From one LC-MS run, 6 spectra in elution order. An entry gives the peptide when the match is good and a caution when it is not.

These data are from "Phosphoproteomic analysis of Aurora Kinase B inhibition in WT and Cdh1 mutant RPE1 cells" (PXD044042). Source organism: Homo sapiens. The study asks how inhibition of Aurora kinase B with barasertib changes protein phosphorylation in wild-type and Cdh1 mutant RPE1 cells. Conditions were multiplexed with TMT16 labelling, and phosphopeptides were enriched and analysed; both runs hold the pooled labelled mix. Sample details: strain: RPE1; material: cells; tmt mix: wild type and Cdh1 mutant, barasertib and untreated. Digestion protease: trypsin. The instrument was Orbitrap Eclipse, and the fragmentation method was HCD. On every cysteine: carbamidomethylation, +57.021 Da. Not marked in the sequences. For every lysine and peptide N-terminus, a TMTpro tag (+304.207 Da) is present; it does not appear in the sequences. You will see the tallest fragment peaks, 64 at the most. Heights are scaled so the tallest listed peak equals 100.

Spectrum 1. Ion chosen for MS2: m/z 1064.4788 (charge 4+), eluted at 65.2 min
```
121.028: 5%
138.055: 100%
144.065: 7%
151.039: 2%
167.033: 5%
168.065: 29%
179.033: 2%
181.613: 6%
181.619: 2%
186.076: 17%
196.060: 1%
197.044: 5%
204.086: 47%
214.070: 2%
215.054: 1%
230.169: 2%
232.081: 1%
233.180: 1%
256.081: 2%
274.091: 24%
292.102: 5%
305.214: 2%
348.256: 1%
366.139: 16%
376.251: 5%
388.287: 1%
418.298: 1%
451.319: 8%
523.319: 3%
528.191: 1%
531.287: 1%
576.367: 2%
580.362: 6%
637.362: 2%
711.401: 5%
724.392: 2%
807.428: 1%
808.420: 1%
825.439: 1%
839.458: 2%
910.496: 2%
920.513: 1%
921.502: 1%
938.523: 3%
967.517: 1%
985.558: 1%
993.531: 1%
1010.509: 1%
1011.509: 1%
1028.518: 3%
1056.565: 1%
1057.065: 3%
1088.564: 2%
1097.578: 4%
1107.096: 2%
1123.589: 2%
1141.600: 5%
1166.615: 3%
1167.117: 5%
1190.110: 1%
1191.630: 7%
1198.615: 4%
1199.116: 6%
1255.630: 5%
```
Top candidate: no reliable match
Precursor neutral mass: 4253.886 Da

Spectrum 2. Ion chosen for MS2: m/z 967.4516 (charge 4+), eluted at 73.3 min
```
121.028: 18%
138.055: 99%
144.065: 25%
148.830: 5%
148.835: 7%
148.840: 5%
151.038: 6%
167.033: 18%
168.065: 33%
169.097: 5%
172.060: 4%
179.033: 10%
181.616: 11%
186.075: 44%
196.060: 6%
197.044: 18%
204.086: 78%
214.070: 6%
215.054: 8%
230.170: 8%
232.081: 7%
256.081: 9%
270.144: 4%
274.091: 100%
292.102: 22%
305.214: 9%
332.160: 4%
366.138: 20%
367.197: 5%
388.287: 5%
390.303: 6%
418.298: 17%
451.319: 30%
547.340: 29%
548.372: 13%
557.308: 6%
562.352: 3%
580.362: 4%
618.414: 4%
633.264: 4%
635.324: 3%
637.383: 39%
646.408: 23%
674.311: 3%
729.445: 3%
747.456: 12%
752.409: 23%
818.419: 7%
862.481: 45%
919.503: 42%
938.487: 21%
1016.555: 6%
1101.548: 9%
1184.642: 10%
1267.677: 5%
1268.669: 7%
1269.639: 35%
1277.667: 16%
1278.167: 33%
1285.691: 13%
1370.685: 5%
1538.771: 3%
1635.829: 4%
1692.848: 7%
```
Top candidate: LEVTDGPPATPAYWDGEK + O-linked sugar of composition HexNAc2Hex2NeuAc2 (+1312.455 Da) (site open), probability 90%
Precursor neutral mass: 3865.777 Da
Assigned peaks:
  451.32 y_1
  580.36 y_2
  637.38 y_3
  752.41 y_4
  938.49 y_5
  1101.55 y_6
  1269.64 y_8
  635.32 y_8^2
  1370.69 y_9
  1538.77 y_11
  1635.83 y_12
  818.42 y_12^2
  1692.85 y_13
  418.30 b_1
  547.34 b_2
  646.41 b_3
  747.46 b_4
  862.48 b_5
  919.50 b_6
  1016.56 b_7
  1184.64 b_9
  1285.69 b_10
  562.35 y_2-H2O
  729.45 b_4-H2O
  1267.68 b_10-H2O
  390.30 a_1
  618.41 a_3
  138.06 oxonium HexNAc fragment
  144.07 oxonium HexNAc fragment
  168.07 oxonium HexNAc-2H2O
  186.08 oxonium HexNAc-H2O
  204.09 oxonium HexNAc
  274.09 oxonium NeuAc-H2O
  292.10 oxonium NeuAc
  366.14 oxonium HexHexNAc
  1277.67 Y0^2
  169.10 int(PA)
  270.14 int(PAT)
  332.16 int(PAY)
  367.20 int(PPAT)
  633.26 int(PAYWD)
  305.21 cleaved tag
  1278.17 Y0^2 13C

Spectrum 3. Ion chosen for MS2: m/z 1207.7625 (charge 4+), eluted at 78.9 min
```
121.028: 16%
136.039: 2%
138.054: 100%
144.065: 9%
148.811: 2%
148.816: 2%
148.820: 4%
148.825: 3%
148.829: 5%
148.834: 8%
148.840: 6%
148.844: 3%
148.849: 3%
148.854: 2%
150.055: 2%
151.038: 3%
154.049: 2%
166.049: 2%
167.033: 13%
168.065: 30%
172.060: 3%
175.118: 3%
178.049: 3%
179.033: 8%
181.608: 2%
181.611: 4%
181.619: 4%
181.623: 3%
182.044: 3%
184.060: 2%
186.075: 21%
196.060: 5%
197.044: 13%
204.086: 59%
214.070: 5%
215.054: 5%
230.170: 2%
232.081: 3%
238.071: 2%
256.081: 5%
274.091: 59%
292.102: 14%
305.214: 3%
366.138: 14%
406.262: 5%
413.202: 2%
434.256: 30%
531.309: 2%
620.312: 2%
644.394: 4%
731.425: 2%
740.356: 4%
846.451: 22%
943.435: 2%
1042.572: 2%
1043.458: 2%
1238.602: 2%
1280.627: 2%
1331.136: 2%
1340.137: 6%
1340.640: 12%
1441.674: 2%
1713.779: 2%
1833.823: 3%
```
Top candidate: EPLSDPVGTCYLSTDNFTR plus an N-glycan near 2352 Da; its composition is open, probability 90%
Precursor neutral mass: 4827.021 Da
Assigned peaks:
  175.12 y_1
  434.26 b_1
  531.31 b_2
  644.39 b_3
  731.43 b_4
  846.45 b_5
  1042.57 b_7
  406.26 a_1
  138.05 oxonium HexNAc fragment
  144.07 oxonium HexNAc fragment
  168.07 oxonium HexNAc-2H2O
  186.08 oxonium HexNAc-H2O
  204.09 oxonium HexNAc
  274.09 oxonium NeuAc-H2O
  292.10 oxonium NeuAc
  366.14 oxonium HexHexNAc
  1238.60 Y0^2
  1340.14 Y1^2
  1441.67 Y2^2
  413.20 int(PLSD)
  305.21 cleaved tag
  1340.64 Y1^2 13C

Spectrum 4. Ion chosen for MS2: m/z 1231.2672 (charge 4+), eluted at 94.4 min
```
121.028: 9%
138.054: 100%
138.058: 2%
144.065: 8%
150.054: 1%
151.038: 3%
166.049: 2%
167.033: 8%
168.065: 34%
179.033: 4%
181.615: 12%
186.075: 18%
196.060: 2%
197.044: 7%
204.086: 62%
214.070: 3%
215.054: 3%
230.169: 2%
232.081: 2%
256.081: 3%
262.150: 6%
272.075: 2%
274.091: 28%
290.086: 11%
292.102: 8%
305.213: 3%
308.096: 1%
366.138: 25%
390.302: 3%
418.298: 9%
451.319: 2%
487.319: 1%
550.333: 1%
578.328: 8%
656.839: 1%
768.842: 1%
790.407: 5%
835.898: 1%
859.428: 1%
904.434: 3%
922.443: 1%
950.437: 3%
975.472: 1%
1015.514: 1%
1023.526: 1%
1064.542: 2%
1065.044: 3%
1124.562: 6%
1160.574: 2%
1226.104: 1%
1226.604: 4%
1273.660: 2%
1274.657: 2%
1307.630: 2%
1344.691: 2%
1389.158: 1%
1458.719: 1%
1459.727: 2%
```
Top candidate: LCPDCPLLAPLN[+2876.9950]DSR, probability 90%
Molecular formula: C190[13C]7H322N30[15N]2O107S2 | Precursor error: +0.8 ppm | Explained intensity: 79% | Protein's organism: Bos taurus | Precursor neutral mass: 4921.040 Da
Assigned peaks:
  262.15 y_2
  418.30 b_1
  578.33 b_2
  790.41 b_4
  950.44 b_5
  1160.57 b_7
  1273.66 b_8
  1344.69 b_9
  390.30 a_1
  550.33 a_2
  922.44 a_5
  138.05 oxonium HexNAc fragment
  144.07 oxonium HexNAc fragment
  168.07 oxonium HexNAc-2H2O
  186.08 oxonium HexNAc-H2O
  204.09 oxonium HexNAc
  274.09 oxonium NeuAc-H2O
  290.09 oxonium NeuGc-H2O
  292.10 oxonium NeuAc
  308.10 oxonium NeuGc
  366.14 oxonium HexHexNAc
  1124.56 Y1^2
  1226.10 Y2^2
  305.21 cleaved tag
  1274.66 b_8 13C

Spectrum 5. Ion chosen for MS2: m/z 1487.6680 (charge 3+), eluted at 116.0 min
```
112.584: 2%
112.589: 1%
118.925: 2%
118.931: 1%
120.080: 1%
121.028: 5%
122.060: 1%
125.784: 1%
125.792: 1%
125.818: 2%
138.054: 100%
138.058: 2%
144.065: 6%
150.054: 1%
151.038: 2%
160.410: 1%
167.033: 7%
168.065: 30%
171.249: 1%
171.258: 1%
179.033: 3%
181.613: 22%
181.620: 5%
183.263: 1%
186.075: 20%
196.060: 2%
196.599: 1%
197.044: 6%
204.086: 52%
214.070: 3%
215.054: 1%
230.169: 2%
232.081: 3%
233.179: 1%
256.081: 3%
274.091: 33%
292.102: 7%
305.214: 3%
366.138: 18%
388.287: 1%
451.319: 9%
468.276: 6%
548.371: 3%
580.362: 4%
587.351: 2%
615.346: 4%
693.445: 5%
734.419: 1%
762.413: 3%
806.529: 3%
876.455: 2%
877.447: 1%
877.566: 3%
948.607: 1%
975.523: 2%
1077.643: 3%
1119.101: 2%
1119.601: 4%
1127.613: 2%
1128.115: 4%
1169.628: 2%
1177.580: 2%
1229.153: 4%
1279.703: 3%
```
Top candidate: YFFN[+2204.7724]VSDEAALLEK selected as M+2, probability 90%
Molecular formula: C177[13C]14H298N24[15N]4O91 | Explained intensity: 77% | Protein's organism: Homo sapiens | Precursor neutral mass: 4459.982 Da (M+2 peak)
Assigned peaks:
  451.32 y_1
  580.36 y_2
  693.45 y_3
  806.53 y_4
  877.57 y_5
  948.61 y_6
  1077.64 y_7
  1279.70 y_9
  468.28 b_1
  615.35 b_2
  762.41 b_3
  876.46 b_4
  975.52 b_5
  1177.58 b_7
  587.35 a_2
  734.42 a_3
  138.05 oxonium HexNAc fragment
  144.07 oxonium HexNAc fragment
  168.07 oxonium HexNAc-2H2O
  186.08 oxonium HexNAc-H2O
  204.09 oxonium HexNAc
  274.09 oxonium NeuAc-H2O
  292.10 oxonium NeuAc
  366.14 oxonium HexHexNAc
  1127.61 Y0^2
  1229.15 Y1^2
  120.08 immonium F
  305.21 cleaved tag
  1128.12 Y0^2 13C

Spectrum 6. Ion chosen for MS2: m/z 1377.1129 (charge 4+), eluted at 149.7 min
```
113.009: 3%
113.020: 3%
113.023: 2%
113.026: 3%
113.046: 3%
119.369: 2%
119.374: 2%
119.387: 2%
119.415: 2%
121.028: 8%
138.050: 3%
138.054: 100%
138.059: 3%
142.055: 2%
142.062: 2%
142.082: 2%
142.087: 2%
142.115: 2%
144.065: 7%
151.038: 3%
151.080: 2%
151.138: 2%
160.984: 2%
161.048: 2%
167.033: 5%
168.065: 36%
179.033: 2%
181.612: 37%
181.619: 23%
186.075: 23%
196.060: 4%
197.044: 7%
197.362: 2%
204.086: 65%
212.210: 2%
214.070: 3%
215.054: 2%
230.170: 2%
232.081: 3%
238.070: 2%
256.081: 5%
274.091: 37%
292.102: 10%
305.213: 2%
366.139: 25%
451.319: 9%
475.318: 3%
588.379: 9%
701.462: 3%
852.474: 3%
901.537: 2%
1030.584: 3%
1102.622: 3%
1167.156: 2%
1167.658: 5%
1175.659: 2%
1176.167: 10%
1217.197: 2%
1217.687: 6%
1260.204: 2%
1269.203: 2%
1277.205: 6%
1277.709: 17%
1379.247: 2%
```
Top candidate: GLGFNLTELAEAEIHK carrying about 3155 Da of N-glycan of unsettled composition, probability 90%
Precursor neutral mass: 5504.422 Da
Assigned peaks:
  451.32 y_1
  588.38 y_2
  701.46 y_3
  901.54 y_5
  1030.58 y_6
  475.32 b_2
  138.05 oxonium HexNAc fragment
  144.07 oxonium HexNAc fragment
  168.07 oxonium HexNAc-2H2O
  186.08 oxonium HexNAc-H2O
  204.09 oxonium HexNAc
  274.09 oxonium NeuAc-H2O
  292.10 oxonium NeuAc
  366.14 oxonium HexHexNAc
  1175.66 Y0^2
  1277.21 Y1^2
  305.21 cleaved tag
  1277.71 Y1^2 13C